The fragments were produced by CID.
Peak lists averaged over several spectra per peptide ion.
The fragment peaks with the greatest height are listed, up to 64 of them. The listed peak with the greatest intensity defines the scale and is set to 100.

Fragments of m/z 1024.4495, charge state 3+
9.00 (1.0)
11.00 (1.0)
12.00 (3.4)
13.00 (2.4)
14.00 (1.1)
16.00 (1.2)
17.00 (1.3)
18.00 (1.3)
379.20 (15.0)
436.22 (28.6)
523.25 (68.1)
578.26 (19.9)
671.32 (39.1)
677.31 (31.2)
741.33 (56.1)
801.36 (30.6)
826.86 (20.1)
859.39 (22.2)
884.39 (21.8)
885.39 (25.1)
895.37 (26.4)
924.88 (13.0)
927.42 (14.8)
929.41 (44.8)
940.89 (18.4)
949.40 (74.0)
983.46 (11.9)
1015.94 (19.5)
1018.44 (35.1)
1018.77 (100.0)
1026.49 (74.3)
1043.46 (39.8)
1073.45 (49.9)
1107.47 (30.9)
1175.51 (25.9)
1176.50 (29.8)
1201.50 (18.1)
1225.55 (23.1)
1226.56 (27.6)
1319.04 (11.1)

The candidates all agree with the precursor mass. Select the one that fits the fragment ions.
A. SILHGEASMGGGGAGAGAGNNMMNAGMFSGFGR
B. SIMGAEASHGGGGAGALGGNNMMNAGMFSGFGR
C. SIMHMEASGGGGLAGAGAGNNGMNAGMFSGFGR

A (SILHGEASMGGGGAGAGAGNNMMNAGMFSGFGR). Series b and y, matched ions: 16 for A, 12 for B and 9 for C.

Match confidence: 0.99
Fragment annotation: 379.20: y3+, 436.22: y4+, 523.25: y5+, 677.31: b16++, 741.33: b18++, 801.36: y7+, 826.86: b20++, 895.37: y18++, 929.41: y9+, 940.89: b22-NH3++, 949.40: b22++, 983.46: b10+, 1018.44: p-H2O+++, 1018.77: p-NH3+++, 1043.46: y10+, 1073.45: y24++, 1107.47: b25++, 1201.50: b27++, 1225.55: b14+, 1226.56: b14+ isotope